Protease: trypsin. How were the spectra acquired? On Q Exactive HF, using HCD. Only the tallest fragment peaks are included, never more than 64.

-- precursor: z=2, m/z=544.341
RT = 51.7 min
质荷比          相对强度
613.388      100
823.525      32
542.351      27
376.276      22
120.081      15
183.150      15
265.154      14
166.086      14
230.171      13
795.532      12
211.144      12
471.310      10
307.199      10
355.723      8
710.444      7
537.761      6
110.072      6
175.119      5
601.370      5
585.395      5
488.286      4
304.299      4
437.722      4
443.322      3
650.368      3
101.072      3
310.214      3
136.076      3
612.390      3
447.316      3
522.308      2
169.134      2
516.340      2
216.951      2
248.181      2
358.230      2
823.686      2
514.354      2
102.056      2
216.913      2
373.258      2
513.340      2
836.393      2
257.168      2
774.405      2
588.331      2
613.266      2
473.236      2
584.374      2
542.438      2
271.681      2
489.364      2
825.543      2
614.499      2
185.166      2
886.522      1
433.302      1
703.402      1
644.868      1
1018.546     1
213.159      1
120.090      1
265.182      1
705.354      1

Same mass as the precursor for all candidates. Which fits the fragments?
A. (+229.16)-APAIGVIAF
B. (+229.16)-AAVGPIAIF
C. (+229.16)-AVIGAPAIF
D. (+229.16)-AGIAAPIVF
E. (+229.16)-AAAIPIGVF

Best fit: D

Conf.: very high, 99%
Annotation: y1 (166.086); y2 (265.154); b2 (358.230); b3 (471.310); b4 (542.351); b5 (613.388); b6 (710.444); b7 (823.525); a3 (443.322); a4 (514.354); a5 (585.395); a7 (795.532); internal PI-CO (183.150); internal IV-CO (185.166); internal PI (211.144); internal IV (213.159); internal PIV (310.214); imm(F) (120.081); tag ion (230.171)